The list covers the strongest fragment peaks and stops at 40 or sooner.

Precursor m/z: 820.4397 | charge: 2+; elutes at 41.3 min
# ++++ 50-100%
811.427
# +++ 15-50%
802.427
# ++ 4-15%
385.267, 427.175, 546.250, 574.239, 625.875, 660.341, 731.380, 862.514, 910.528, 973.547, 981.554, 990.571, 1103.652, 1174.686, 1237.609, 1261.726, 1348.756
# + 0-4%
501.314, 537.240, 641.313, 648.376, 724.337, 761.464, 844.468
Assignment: GYASSAIQTLFTGPVK 0.99
Monoisotopic mass: 1638.8617 Da
Mass error: +1.9 ppm
Share of listed intensity explained: 66%
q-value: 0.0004
Observed mass: 1638.865 Da
Order taken from the database: G1-A3, T12-K16
Ion assignments:
ion	m/z
y5	501.314
b6	537.240
y6	648.376
y7	761.464
precursor-H2O++	811.427
y8	862.514
y9-NH3	973.547
y9	990.571
y10	1103.652
y11	1174.686
y12	1261.726
y13	1348.756

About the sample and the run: This one is from Arabidopsis thaliana. Sample details: strain: Col-0; time: 2.5 weeks growth; medium: soil, 16 hour photoperiod. Proteins were subjected to digestion with trypsin. The experiment used Q Exactive as its mass spectrometer.